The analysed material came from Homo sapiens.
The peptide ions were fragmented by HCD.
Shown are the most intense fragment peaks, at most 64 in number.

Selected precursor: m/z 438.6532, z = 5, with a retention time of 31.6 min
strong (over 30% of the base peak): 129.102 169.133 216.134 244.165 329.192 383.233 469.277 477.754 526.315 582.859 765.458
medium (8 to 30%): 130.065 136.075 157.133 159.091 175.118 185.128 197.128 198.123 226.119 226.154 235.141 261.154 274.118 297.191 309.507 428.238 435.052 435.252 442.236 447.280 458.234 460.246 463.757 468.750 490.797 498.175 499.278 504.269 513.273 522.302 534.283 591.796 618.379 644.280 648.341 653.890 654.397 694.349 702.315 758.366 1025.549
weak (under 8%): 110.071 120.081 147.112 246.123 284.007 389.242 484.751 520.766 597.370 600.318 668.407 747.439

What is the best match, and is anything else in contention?
PVSKPTSWAAIASKPAKPQPK
Probability: 99%

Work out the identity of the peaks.
129.102 = y1-H2O | 147.112 = y1 | 157.133 = int. AI-CO | 159.091 = imm(W) | 169.133 = a2 | 185.128 = int. AI | 197.128 = b2 | 198.123 = int. PQ-CO | 216.134 = int. SK | 226.119 = int. PQ | 226.154 = y2-H2O | 235.141 = y4(2+) | 244.165 = y2 | 246.123 = int. SW-CO | 274.118 = int. SW | 297.191 = int. KPA | 383.233 = y7(2+) | 435.052 = prec-H2O(5+) | 435.252 = prec-NH3(5+) | 442.236 = b8(2+) | 447.280 = y8(2+) | 468.750 = b9-H2O(2+) | 469.277 = y4 | 477.754 = b9(2+) | 490.797 = y9(2+) | 504.269 = b10-H2O(2+) | 513.273 = b10(2+) | 522.302 = int. PAKPQ | 526.315 = y10(2+) | 582.859 = y11(2+) | 597.370 = y5 | 618.379 = y12(2+) | 653.890 = y13(2+) | 654.397 = y13(2+) isotope | 668.407 = y6 | 765.458 = y7

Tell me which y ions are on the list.
y1, y2, y4, y5, y6, y7, y8, y9, y10, y11, y12 and y13.

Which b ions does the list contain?
b2, b8, b9 and b10.

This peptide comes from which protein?
YTH domain-containing family protein 1 (YTHDF1, Q9BYJ9), residues 227 to 247.

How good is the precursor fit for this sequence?
By calculation the m/z is 438.6546, which means an error of -3.3 ppm.